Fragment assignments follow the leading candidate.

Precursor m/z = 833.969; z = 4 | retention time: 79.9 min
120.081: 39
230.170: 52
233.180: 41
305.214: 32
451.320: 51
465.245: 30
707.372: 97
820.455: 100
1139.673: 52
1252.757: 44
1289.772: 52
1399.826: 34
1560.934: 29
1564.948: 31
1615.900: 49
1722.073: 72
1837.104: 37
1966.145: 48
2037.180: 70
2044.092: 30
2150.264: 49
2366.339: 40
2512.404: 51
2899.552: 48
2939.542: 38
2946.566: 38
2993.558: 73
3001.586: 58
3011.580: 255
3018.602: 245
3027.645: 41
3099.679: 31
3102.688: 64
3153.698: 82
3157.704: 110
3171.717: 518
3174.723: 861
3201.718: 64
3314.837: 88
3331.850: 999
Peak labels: y1 451.320 | y5 1289.772 | y6 1722.073 | y7 1837.104 | y8 1966.145 | y9 2037.180 | y10 2150.264 | y12 2366.339 | b1 465.245 | b3 707.372 | b4 820.455 | b12 2044.092 | Imm-F 120.081 | tag ion 305.214
Interpretation: (tmtpro)-C(cam)LELFSELAEDK(tmtpro)ENYK(tmtpro)K(tmtpro) (90%)
PTMs: a TMTpro tag on the N-terminus, carbamidomethylation on C1, a TMTpro tag on K12, a TMTpro tag on K16 and a TMTpro tag on K17; Share of listed intensity explained: 16%; Backbone bonds with an ion: 11 of 16

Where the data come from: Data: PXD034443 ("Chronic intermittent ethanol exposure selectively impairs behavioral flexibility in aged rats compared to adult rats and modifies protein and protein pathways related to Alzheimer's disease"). The specimen is from Rattus norvegicus. Sample conditions: material: hippocampus; time: aged (70 weeks old at start); tmt mix: ethanol gavage and water gavage rats; fraction: 8. Protein cleavage by trypsin. Run on Q Exactive HF.